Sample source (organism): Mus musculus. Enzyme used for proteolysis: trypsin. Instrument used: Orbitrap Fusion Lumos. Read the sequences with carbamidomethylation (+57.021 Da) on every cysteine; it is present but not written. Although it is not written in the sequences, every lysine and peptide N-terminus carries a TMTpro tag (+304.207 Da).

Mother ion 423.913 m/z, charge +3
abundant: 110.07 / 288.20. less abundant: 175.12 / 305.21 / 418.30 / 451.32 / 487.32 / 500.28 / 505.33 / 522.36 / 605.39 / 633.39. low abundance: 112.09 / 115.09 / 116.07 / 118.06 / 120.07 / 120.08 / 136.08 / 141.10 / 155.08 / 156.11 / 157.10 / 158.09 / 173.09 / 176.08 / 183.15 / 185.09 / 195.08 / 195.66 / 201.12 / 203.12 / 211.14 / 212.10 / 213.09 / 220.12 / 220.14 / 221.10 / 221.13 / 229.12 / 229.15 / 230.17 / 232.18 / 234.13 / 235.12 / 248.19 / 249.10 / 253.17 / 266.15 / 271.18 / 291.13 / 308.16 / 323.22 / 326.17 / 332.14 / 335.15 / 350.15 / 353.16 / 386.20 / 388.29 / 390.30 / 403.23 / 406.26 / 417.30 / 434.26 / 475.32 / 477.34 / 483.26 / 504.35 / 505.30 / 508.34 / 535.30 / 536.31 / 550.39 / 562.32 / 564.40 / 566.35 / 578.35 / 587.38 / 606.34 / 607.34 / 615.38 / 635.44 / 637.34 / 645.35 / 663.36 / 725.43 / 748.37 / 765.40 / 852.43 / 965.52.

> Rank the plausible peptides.
LSQHPDIR [0.99]

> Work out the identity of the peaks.
y1 = 175.12, y2 = 288.20, y3 = 403.23, y4 = 500.28, y5 = 637.34, y6 = 765.40, y7 = 852.43, b1 = 418.30, b2 = 505.33, b3 = 633.39, b5(2+) = 434.26, y1-17 = 158.09, y2-17 = 271.18, y3-17 = 386.20, y4-17 = 483.26, y6-17 = 748.37, b2-18 = 487.32, b3-18 = 615.38, a1 = 390.30, a2 = 477.34, a3 = 605.39, PD-28 internal = 185.09, DI-28 internal = 201.12, PD internal = 213.09, DI internal = 229.12, HP internal = 235.12, PDI internal = 326.17, SQH-18 internal = 335.15, HPD internal = 350.15, SQH internal = 353.16, H immonium = 110.07, R-17 immonium = 112.09, tag ion = 305.21

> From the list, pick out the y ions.
y1, y2, y3, y4, y5, y6 and y7.

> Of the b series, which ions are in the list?
b1, b2, b3 and b5.